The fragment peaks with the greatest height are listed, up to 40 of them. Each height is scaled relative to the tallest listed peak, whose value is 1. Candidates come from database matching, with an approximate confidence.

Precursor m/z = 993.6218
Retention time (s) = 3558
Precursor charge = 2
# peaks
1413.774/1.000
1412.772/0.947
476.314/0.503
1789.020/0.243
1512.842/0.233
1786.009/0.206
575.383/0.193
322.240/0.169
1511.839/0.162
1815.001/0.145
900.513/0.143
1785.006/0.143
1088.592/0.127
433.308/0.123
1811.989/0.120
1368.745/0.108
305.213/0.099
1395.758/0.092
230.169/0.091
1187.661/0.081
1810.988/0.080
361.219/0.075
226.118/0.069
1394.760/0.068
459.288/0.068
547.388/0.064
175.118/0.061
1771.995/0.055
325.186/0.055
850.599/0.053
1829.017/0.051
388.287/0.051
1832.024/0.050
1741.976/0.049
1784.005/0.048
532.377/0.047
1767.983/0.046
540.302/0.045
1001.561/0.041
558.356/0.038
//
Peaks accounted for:
305.213	cleaved tag
433.308	y1-H2O
850.599	b2
Candidates, best first:
- [TMTpro]-IK[TMTpro]PVLMMNK[TMTpro] [60%]
Measured neutral mass: 1985.229 Da

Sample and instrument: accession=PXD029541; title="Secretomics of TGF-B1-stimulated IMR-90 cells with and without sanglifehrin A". The specimen is from Homo sapiens. Recorded for this sample: strain: IMR-90; material: lung fibroblast culture supernatant (secretome); method: TMT multiplexed, Orbitrap Fusion Lumos; extract: tryptic peptides. The proteins had been digested by trypsin.